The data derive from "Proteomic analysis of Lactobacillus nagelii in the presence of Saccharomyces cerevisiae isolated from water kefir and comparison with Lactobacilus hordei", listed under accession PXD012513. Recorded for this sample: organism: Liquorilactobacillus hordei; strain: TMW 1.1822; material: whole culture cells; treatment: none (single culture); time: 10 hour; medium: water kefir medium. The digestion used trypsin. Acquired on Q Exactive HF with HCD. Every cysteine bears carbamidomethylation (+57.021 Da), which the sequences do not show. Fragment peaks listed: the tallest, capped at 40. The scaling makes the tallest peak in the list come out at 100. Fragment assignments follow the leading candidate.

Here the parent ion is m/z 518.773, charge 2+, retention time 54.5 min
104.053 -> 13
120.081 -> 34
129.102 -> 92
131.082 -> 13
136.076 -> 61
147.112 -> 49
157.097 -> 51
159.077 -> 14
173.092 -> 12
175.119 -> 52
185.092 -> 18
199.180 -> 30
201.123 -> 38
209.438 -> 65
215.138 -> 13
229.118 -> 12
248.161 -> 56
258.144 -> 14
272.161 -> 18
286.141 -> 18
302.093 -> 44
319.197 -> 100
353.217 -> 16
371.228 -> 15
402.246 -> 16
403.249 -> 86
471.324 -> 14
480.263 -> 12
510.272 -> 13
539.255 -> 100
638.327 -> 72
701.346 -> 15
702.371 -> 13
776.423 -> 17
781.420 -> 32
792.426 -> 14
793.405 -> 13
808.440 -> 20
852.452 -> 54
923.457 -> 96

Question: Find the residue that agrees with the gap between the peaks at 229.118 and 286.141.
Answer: With a residue mass of 57.021, glycine (G) matches the gap of 57.023.

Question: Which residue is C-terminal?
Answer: R (arginine).

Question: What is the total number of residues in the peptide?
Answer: The peptide has 10 residues.

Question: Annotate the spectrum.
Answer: y1 +R (175.119), y5 (539.255), y6 +V (638.327), y8 +GL (808.440), y9 +N[Deamidated] (923.457), b2 +IN[Deamidated] (229.118), b3 +G (286.141), a2 (201.123), a3 (258.144), imm(Y) (136.076)

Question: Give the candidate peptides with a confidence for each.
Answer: IN[Deamidated]GLVGGYSR
Match confidence: high, 99%

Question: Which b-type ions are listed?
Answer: b2 and b3.